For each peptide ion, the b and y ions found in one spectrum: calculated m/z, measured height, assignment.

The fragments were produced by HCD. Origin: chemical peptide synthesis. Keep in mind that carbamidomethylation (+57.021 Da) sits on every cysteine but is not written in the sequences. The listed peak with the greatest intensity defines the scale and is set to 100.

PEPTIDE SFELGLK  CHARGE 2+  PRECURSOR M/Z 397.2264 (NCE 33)
147.113 / 23 [y(1)+]
235.108 / 26 [b(2)+]
260.197 / 12 [y(2)+]
317.218 / 35 [y(3)+]
353.710 / 6 [y(6)++]
364.150 / 6 [b(3)+]
430.302 / 43 [y(4)+]
534.256 / 1 [b(5)+]
559.345 / 100 [y(5)+]
706.413 / 18 [y(6)+]

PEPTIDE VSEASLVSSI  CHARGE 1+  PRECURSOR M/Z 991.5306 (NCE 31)
132.102 / 4 [y(1)+]
187.108 / 27 [b(2)+]
219.134 / 16 [y(2)+]
306.166 / 18 [y(3)+]
316.150 / 23 [b(3)+]
405.234 / 6 [y(4)+]
474.219 / 24 [b(5)+]
518.318 / 5 [y(5)+]
587.304 / 100 [b(6)+]
686.372 / 32 [b(7)+]
773.404 / 8 [b(8)+]
860.436 / 8 [b(9)+]

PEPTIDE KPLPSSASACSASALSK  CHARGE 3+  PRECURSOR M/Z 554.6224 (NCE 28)
147.113 / 8 [y(1)+]
226.155 / 7 [b(2)+]
234.145 / 18 [y(2)+]
339.239 / 15 [b(3)+]
341.200 / 3 [b(7)++]
347.229 / 9 [y(3)+]
384.716 / 10 [b(8)++]
412.203 / 33 [y(8)++]
418.266 / 9 [y(4)+]
420.235 / 8 [b(9)++]
436.292 / 1 [b(4)+]
447.721 / 4 [y(9)++]
491.237 / 6 [y(10)++]
500.250 / 6 [b(10)++]
505.298 / 41 [y(5)+]
523.324 / 2 [b(5)+]
543.766 / 2 [b(11)++]
570.272 / 4 [y(12)++]
576.335 / 41 [y(6)+]
579.285 / 2 [b(12)++]
610.356 / 13 [b(6)+]
613.788 / 4 [y(13)++]
658.319 / 2 [b(14)++]
662.314 / 5 [y(14)++]
663.367 / 100 [y(7)+]
681.393 / 33 [b(7)+]
718.856 / 3 [y(15)++]
758.377 / 1 [b(16)++]
768.425 / 32 [b(8)+]
823.398 / 65 [y(8)+]
839.462 / 43 [b(9)+]
894.435 / 14 [y(9)+]
981.467 / 8 [y(10)+]
999.493 / 6 [b(10)+]
1052.504 / 1 [y(11)+]

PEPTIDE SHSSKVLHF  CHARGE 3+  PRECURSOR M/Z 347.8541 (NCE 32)
166.086 / 30 [y(1)+]
225.098 / 100 [b(2)+]
258.152 / 2 [y(4)++]
303.145 / 61 [y(2)+]
312.130 / 21 [b(3)+]
322.200 / 3 [y(5)++]
365.716 / 3 [y(6)++]
399.162 / 7 [b(4)+]
409.232 / 6 [y(7)++]
416.229 / 28 [y(3)+]
438.738 / 1 [b(8)++]
477.761 / 1 [y(8)++]
515.298 / 15 [y(4)+]
527.257 / 6 [b(5)+]
626.326 / 3 [b(6)+]
643.393 / 3 [y(5)+]
730.425 / 1 [y(6)+]
817.457 / 2 [y(7)+]

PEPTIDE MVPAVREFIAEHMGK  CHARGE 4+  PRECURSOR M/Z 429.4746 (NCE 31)
147.113 / 26 [y(1)+]
201.097 / 18 [y(5)+++]
204.134 / 36 [y(2)+]
231.116 / 30 [b(2)+]
236.620 / 8 [y(4)++]
335.175 / 46 [y(3)+]
336.660 / 8 [y(6)++]
439.564 / 3 [y(11)+++]
463.243 / 15 [y(12)+++]
472.234 / 25 [y(4)+]
495.594 / 63 [y(13)+++]
601.276 / 18 [y(5)+]
609.308 / 4 [y(10)++]
658.843 / 33 [y(11)++]
672.313 / 52 [y(6)+]
694.361 / 100 [y(12)++]
742.888 / 8 [y(13)++]

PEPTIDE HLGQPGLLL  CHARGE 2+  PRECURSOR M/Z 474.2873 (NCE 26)
132.102 / 17 [y(1)+]
245.186 / 28 [y(2)+]
251.150 / 3 [b(2)+]
267.145 / 2 [b(5)++]
295.656 / 17 [b(6)++]
308.172 / 1 [b(3)+]
352.198 / 9 [b(7)++]
408.740 / 1 [b(8)++]
436.230 / 13 [b(4)+]
512.344 / 5 [y(5)+]
590.305 / 37 [b(6)+]
703.389 / 100 [b(7)+]
816.473 / 25 [b(8)+]

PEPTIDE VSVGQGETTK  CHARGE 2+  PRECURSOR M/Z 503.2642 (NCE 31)
147.113 / 13 [y(1)+]
187.108 / 36 [b(2)+]
349.208 / 5 [y(3)+]
410.214 / 17 [y(8)++]
535.272 / 22 [y(5)+]
663.331 / 13 [y(6)+]
720.352 / 100 [y(7)+]
819.421 / 54 [y(8)+]
906.453 / 52 [y(9)+]

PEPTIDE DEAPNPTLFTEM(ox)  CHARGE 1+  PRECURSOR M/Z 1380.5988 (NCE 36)
166.053 / 41 [y(1)+]
245.077 / 30 [b(2)+]
295.096 / 35 [y(2)+]
316.114 / 34 [b(3)+]
396.144 / 52 [y(3)+]
413.167 / 11 [b(4)+]
527.210 / 20 [b(5)+]
543.212 / 58 [y(4)+]
656.296 / 25 [y(5)+]
725.310 / 24 [b(7)+]
757.344 / 6 [y(6)+]
838.394 / 34 [b(8)+]
854.396 / 100 [y(7)+]
968.439 / 7 [y(8)+]
985.463 / 14 [b(9)+]
1065.492 / 26 [y(9)+]
1086.510 / 5 [b(10)+]
1136.529 / 5 [y(10)+]

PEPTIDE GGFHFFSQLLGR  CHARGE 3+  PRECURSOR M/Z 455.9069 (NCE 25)
175.119 / 9 [y(1)+]
229.658 / 9 [y(4)++]
232.140 / 49 [y(2)+]
345.224 / 100 [y(3)+]
390.677 / 11 [b(7)++]
399.178 / 17 [b(4)+]
458.309 / 75 [y(4)+]
586.367 / 15 [y(5)+]
693.314 / 14 [b(6)+]
780.346 / 9 [b(7)+]
908.405 / 18 [b(8)+]

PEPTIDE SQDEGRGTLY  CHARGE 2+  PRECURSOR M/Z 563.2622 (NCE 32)
182.081 / 32 [y(1)+]
216.098 / 38 [b(2)+]
295.165 / 9 [y(2)+]
331.125 / 8 [b(3)+]
396.213 / 1 [y(3)+]
416.183 / 3 [b(8)++]
460.167 / 1 [b(4)+]
472.725 / 1 [b(9)++]
519.746 / 1 [y(9)++]
609.336 / 2 [y(5)+]
666.357 / 25 [y(6)+]
673.290 / 3 [b(6)+]
730.311 / 3 [b(7)+]
795.400 / 30 [y(7)+]
831.359 / 20 [b(8)+]
910.427 / 100 [y(8)+]
944.443 / 15 [b(9)+]
1038.485 / 1 [y(9)+]